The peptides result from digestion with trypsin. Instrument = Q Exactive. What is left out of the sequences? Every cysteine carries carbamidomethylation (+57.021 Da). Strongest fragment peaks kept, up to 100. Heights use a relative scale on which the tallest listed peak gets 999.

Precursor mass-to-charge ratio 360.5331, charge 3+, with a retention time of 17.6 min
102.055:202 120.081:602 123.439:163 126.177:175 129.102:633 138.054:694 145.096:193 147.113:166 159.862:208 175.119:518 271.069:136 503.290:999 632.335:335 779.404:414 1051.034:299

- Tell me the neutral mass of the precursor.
  Subtract 1.00728 from the m/z and multiply the result by 3: 1078.577 Da.

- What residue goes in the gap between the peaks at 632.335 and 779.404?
  That is a gap of 147.069, so it matches phenylalanine (F) (residue mass 147.068).

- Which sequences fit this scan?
  KTAFEEAKR 99%

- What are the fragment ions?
  - 102.055: immonium E
- 120.081: immonium F
- 175.119: y1
- 503.290: y4
- 632.335: y5
- 779.404: y6

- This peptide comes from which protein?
  Flagellar assembly protein FliH (HMPREF9195_02250, A0AA87TE16, Treponema medium), residues 84 to 92.

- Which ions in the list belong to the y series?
  y1, y4, y5 and y6.

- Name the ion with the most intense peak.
  You are looking at y4 at m/z 503.290, which corresponds to the last 4 residues (EAKR), charge 1+.

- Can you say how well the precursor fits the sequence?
  We calculate m/z 360.5330, so the error is +0.3 ppm.